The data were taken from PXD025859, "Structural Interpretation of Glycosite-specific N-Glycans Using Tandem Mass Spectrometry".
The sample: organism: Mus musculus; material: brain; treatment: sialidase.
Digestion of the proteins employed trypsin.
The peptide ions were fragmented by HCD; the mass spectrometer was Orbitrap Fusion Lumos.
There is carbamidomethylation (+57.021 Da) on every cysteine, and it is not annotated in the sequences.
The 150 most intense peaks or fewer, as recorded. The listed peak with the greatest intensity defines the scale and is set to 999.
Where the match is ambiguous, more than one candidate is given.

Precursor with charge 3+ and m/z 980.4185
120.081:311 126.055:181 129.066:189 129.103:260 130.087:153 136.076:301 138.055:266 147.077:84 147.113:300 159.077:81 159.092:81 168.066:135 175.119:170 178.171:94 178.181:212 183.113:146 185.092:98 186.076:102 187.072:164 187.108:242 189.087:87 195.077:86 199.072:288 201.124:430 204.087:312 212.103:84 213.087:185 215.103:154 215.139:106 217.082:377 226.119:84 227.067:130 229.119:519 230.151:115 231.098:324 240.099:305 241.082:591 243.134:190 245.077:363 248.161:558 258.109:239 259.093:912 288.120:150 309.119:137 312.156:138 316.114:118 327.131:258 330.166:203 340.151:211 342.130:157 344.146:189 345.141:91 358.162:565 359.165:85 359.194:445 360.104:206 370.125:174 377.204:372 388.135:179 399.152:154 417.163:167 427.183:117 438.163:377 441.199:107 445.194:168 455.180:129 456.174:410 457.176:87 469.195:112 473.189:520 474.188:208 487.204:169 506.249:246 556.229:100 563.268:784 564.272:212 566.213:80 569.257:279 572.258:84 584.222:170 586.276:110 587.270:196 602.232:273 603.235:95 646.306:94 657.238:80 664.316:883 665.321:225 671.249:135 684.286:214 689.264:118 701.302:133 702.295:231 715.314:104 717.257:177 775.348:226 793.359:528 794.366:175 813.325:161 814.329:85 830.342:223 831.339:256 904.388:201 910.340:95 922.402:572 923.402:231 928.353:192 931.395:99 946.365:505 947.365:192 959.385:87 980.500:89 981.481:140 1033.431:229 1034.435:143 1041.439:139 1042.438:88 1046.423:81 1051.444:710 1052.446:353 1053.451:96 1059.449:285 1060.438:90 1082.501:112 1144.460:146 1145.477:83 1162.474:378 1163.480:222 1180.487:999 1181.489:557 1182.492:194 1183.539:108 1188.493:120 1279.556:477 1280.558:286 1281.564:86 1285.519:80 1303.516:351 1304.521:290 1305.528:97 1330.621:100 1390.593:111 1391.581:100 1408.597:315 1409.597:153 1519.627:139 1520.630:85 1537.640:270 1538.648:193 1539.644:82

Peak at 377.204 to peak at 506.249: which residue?
For a gap of 129.045, the match is glutamate (E), with residue mass 129.043.

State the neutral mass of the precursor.
2938.234 Da, obtained as 3 × (m/z − 1.00728).

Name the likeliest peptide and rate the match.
{"EQSELDQ[+0.9840]DLEDVEEVEEEETGEETK": "99%"}

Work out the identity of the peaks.
129.103,y1-H2O
130.087,y1-NH3
147.113,y1
159.077,internal TG
187.072,internal GE
187.108,internal DV-CO
189.087,internal SE-CO
199.072,internal SE-H2O
201.124,internal LD-CO
213.087,internal ET-H2O
215.103,internal DV
215.139,internal EL-CO
217.082,internal SE
229.119,internal LD
230.151,y2-H2O
231.098,internal ET
240.099,b2-H2O
241.082,b2-NH3
243.134,internal EL
245.077,internal DQ[+0.9840]
248.161,y2
258.109,b2
259.093,internal EE
288.120,internal ETG
312.156,internal SEL-H2O
316.114,internal GEE
327.131,b3-H2O
330.166,internal SEL
340.151,internal ELD-H2O
344.146,internal EDV
345.141,b3
358.162,internal ELD
359.165,internal ELD iso1
359.194,y3-H2O
360.104,internal DQ[+0.9840]D
370.125,internal EEE-H2O
377.204,y3
388.135,internal EEE
417.163,internal EETG
445.194,internal SELD
456.174,b4-H2O
457.176,b4-H2O iso1
473.189,internal LDQ[+0.9840]D
474.188,internal LDQ[+0.9840]D iso1
487.204,internal ELDQ[+0.9840]
506.249,y4
563.268,y5
564.272,y5 iso1
569.257,b5-H2O
587.270,b5
646.306,y6-H2O
664.316,y6
665.321,y6 iso1
684.286,b6-H2O
702.295,b6
775.348,y7-H2O
793.359,y7
794.366,y7 iso1
813.325,b7-H2O
814.329,b7-H2O iso1
831.339,b7
904.388,y8-H2O
922.402,y8
923.402,y8 iso1
928.353,b8-H2O
946.365,b8
947.365,b8 iso1
1033.431,y9-H2O
1034.435,y9-H2O iso1
1041.439,b9-H2O
1042.438,b9-H2O iso1
1051.444,y9
1052.446,y9 iso1
1053.451,y9 iso2
1059.449,b9
1162.474,y10-H2O
1163.480,y10-H2O iso1
1180.487,y10
1181.489,y10 iso1
1182.492,y10 iso2
1188.493,b10
1279.556,y11
1280.558,y11 iso1
1281.564,y11 iso2
1285.519,b11-H2O
1303.516,b11
1304.521,b11 iso1
1305.528,b11 iso2
1390.593,y12-H2O
1408.597,y12
1409.597,y12 iso1
1519.627,y13-H2O
1520.630,y13-H2O iso1
1537.640,y13
1538.648,y13 iso1
1539.644,y13 iso2

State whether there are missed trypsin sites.
Count: 0.

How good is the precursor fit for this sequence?
Calc. m/z 980.4106, error +8.1 ppm.